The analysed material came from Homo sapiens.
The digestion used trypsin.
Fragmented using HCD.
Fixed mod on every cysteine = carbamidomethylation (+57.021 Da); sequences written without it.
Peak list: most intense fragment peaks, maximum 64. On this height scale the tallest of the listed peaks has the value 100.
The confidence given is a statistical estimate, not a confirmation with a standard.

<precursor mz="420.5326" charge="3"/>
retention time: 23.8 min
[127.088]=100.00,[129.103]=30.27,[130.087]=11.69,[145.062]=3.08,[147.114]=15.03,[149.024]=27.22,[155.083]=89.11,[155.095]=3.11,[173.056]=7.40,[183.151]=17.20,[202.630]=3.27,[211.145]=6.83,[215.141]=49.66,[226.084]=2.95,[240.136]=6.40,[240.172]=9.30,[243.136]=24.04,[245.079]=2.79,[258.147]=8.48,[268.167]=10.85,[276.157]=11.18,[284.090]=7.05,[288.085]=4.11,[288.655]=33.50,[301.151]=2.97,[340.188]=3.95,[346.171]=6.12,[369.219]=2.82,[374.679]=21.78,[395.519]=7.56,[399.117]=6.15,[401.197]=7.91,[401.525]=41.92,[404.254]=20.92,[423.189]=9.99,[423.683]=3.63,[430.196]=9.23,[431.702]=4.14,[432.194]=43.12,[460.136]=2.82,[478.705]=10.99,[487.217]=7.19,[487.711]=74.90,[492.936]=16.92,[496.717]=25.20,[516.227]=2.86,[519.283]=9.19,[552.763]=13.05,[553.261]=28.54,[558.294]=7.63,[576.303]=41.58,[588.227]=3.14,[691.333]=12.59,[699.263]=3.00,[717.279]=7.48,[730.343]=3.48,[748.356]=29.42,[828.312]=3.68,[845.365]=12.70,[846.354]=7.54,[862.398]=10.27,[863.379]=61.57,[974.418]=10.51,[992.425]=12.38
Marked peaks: 147.114 [y1 +K], 276.157 [y2 +E], 404.254 [y3 +K], 202.630 [y3 2+], 519.283 [y4 +D], 576.303 [y5 +G], 288.655 [y5 2+], 691.333 [y6 +D], 346.171 [y6 2+], 748.356 [y7 +G], 374.679 [y7 2+], 863.379 [y8 +N(+0.98)], 432.194 [y8 2+], 992.425 [y9 +E], 496.717 [y9 2+], 553.261 [y10 2+ +L], 401.525 [y11 3+ +P], 155.083 [b2 +GP], 268.167 [b3 +L], 129.103 [y1-H2O], 130.087 [y1-NH3], 258.147 [y2-H2O], 558.294 [y5-H2O], 730.343 [y7-H2O], 845.365 [y8-H2O], 846.354 [y8-NH3], 423.189 [y8-H2O 2+], 423.683 [y8-NH3 2+], 974.418 [y9-H2O], 487.711 [y9-H2O 2+], 127.088 [a2], 240.172 [a3], 145.062 [internal N(+0.98)G-CO], 173.056 [internal N(+0.98)G], 183.151 [internal PL-CO], 211.145 [internal PL], 215.141 [internal LE-CO], 243.136 [internal LE], 245.079 [internal EN(+0.98)], 288.085 [internal N(+0.98)GD], 301.151 [internal GDK], 340.188 [internal PLE], 430.196 [internal GDKE]
Likeliest peptide: GPLEN(+0.98)GDGDKEK, probability 99%
Modified residues: deamidation on N5
Elemental formula: C51H82N14O23
Calculated mass: 1258.5677 Da
Intensity explained: 86%
From protein: Polycomb group RING finger protein 2 (PCGF2, P35227)
Protein positions: 149-160
Species: Homo sapiens
Observed mass: 1258.576 Da